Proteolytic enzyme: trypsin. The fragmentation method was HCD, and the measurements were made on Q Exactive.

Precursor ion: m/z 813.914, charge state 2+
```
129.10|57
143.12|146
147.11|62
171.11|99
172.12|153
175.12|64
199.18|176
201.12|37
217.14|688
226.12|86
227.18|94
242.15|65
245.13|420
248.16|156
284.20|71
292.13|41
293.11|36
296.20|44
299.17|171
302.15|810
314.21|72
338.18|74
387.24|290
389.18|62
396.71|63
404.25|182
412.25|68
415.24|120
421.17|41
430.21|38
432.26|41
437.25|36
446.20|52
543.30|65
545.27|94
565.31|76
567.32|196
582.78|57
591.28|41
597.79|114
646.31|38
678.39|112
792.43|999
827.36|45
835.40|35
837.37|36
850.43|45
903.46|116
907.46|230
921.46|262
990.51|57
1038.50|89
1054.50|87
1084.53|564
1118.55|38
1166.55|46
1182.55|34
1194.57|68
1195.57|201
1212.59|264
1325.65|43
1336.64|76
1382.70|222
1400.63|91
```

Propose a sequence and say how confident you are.
MLGLQYEPQYGVTK (firm)

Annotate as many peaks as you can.
y1 = 147.11, y2 = 248.16, y4 = 404.25, y5 = 567.32, y7 = 792.43, y7(2+) = 396.71, y8 = 921.46, y9 = 1084.53, y10 = 1212.59, y12 = 1382.70, b2 = 245.13, b3 = 302.15, b4 = 415.24, b5 = 543.30, b7 = 835.40, y1-18 = 129.10, y8-18 = 903.46, y10-18 = 1194.57, y10-17 = 1195.57, y10-18(2+) = 597.79, a2 = 217.14, a4 = 387.24, LG-28 internal = 143.12, LG internal = 171.11, VT internal = 201.12, PQ internal = 226.12, LQ internal = 242.15, LGL internal = 284.20, QY internal = 292.13, YE internal = 293.11, GLQ internal = 299.17, PQY internal = 389.18, LGLQ internal = 412.25, QYE internal = 421.17, PQYG internal = 446.20, PQYGV internal = 545.27
Looks chimeric with: IISM[+15.9949]QMGGDLGAVYR (2+, m/z 813.90): y1 = 175.12, b2 = 227.18, b3 = 314.21, y2 = 338.18, y3 = 437.25, y5 = 565.31, y6 = 678.39, y9 = 907.46, y10 = 1038.50, y13 = 1400.63